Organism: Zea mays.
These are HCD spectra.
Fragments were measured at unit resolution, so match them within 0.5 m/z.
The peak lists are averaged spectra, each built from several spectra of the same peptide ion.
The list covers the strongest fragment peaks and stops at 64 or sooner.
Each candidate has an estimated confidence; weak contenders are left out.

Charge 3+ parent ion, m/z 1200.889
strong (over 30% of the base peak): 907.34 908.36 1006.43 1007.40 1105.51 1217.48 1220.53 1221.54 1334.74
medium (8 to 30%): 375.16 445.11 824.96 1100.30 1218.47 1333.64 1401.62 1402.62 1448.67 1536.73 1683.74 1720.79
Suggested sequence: TSQQSDVADREPSPAN[+0.9840]PVANSDLDVVSQTTDEAR
Match confidence: less likely, 30%
Competing matches: TSQQ[+0.9840]SDVADREPSPANPVANSDLDVVSQTTDEAR (less likely, 25%); TSQ[+0.9840]QSDVADREPSPANPVANSDLDVVSQTTDEAR (less likely, 25%); TSQQSDVADREPSPANPVAN[+0.9840]SDLDVVSQTTDEAR (less likely, 15%)
Peak labels (first sequence): {"375.16": "y3+", "445.11": "b4+", "907.34": "y8+", "908.36": "y8+ M+1", "1006.43": "y9+", "1007.40": "y9+ M+1", "1100.30": "y21++", "1105.51": "y10+", "1217.48": "b11+", "1218.47": "b11+ M+1", "1220.53": "y11+", "1221.54": "y11+ M+1", "1333.64": "y12+", "1401.62": "b13+", "1402.62": "b13+ M+1", "1448.67": "y13+", "1720.79": "y16+"}